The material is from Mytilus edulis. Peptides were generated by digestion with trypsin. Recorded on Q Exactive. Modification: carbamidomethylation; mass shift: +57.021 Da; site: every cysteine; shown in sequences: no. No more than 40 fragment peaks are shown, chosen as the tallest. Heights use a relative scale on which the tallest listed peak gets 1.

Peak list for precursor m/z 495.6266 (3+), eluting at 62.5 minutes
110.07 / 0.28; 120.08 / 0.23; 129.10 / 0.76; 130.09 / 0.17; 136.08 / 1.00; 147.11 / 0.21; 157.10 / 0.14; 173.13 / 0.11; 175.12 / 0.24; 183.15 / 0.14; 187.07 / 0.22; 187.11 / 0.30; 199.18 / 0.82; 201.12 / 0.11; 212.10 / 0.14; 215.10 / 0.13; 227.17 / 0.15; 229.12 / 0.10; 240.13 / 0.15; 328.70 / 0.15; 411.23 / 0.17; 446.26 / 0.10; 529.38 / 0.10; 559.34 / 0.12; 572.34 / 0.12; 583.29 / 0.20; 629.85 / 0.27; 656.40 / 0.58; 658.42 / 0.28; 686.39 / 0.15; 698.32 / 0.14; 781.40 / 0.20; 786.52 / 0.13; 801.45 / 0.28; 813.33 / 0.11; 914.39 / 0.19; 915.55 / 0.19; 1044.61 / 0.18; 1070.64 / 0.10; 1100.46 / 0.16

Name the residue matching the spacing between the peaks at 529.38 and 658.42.
The gap comes to 129.04. The residue that fits is glutamate (E), residue mass 129.04.

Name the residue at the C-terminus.
K, lysine.

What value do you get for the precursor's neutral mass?
From (m/z − 1.00728) × 3 we get 1483.858 Da.

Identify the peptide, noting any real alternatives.
- LIDVEEKEILRK (prob. 0.99)

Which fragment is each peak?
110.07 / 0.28 [unknown]; 120.08 / 0.23 [unknown]; 129.10 / 0.76 [y1-H2O]; 130.09 / 0.17 [y1-NH3]; 136.08 / 1.00 [unknown]; 147.11 / 0.21 [y1]; 157.10 / 0.14 [unknown]; 173.13 / 0.11 [unknown]; 175.12 / 0.24 [unknown]; 183.15 / 0.14 [unknown]; 187.07 / 0.22 [unknown]; 187.11 / 0.30 [unknown]; 199.18 / 0.82 [a2]; 201.12 / 0.11 [unknown]; 212.10 / 0.14 [unknown]; 215.10 / 0.13 [unknown]; 227.17 / 0.15 [b2]; 229.12 / 0.10 [unknown]; 240.13 / 0.15 [unknown]; 328.70 / 0.15 [unknown]; 411.23 / 0.17 [unknown]; 446.26 / 0.10 [unknown]; 529.38 / 0.10 [y4]; 559.34 / 0.12 [unknown]; 572.34 / 0.12 [y9++]; 583.29 / 0.20 [unknown]; 629.85 / 0.27 [y10++]; 656.40 / 0.58 [unknown]; 658.42 / 0.28 [y5]; 686.39 / 0.15 [y11++]; 698.32 / 0.14 [unknown]; 781.40 / 0.20 [unknown]; 786.52 / 0.13 [y6]; 801.45 / 0.28 [unknown]; 813.33 / 0.11 [unknown]; 914.39 / 0.19 [unknown]; 915.55 / 0.19 [y7]; 1044.61 / 0.18 [y8]; 1070.64 / 0.10 [unknown]; 1100.46 / 0.16 [unknown]

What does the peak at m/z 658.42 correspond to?
Ion: y5. m/z: 658.42. Corresponds to the last 5 residues (EILRK), charge 1+.